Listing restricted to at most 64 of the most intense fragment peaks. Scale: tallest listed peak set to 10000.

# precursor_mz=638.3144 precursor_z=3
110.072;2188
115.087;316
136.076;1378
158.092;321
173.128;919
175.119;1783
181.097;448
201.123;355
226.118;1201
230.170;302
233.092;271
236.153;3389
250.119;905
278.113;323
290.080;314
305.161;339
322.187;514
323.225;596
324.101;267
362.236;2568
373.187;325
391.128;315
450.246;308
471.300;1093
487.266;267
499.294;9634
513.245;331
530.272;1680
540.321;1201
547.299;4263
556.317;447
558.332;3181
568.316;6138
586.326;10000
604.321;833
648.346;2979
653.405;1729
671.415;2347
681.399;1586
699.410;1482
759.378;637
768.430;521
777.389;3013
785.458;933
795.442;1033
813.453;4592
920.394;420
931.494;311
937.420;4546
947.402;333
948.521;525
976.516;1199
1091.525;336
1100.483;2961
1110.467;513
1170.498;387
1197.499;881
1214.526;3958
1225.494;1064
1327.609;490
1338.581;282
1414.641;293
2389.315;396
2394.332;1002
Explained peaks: 110.072 -> imm. H | 136.076 -> imm. Y | 158.092 -> y1-NH3 | 173.128 -> internal-SI-CO | 175.119 -> y1 | 201.123 -> internal-SI | 226.118 -> internal-PQ | 250.119 -> internal-NY-CO | 278.113 -> internal-NY | 290.080 -> internal-C[+57.0215]E | 305.161 -> y2-NH3 | 322.187 -> y2 | 324.101 -> internal-YC[+57.0215] | 362.236 -> b1 | 373.187 -> internal-PQF | 391.128 -> internal-C[+57.0215]ET | 450.246 -> y3 | 471.300 -> a2 | 499.294 -> b2 | 530.272 -> y4-NH3 | 547.299 -> y4 | 558.332 -> a3 | 568.316 -> b3-H2O | 586.326 -> b3 | 648.346 -> y5 | 671.415 -> a4 | 681.399 -> b4-H2O | 699.410 -> b4 | 759.378 -> y6-H2O | 777.389 -> y6 | 785.458 -> a5 | 795.442 -> b5-H2O | 813.453 -> b5 | 920.394 -> y7-NH3 | 937.420 -> y7 | 948.521 -> a6 | 976.516 -> b6 | 1100.483 -> y8 | 1197.499 -> y9-NH3 | 1214.526 -> y9 | 1327.609 -> y10 | 1414.641 -> y11
Top candidate: [+304.2071]-GHSINYC[+57.0215]ETPQFR - very strong, 99%
Chemical formula: C77[13C]7H126N22[15N]2O25S
Matched intensity: 85%
Protein match: Nebulin-related-anchoring protein-like (LOC103055167, A0A9F2RCD1)
Protein positions: 378-390
Taxon: Python bivittatus
Residues the ladder does not order: none

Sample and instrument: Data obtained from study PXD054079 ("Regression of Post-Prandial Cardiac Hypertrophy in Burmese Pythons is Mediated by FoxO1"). The sample material stems from Python bivittatus. The sample: material: heart ventricle tissue; mixed: pooled feeding timepoints (TMT multiplex). The protease here was trypsin. Instrument: Q Exactive HF-X. Multiply charged fragments may be listed at their singly charged m/z, since the data were charge-deconvoluted.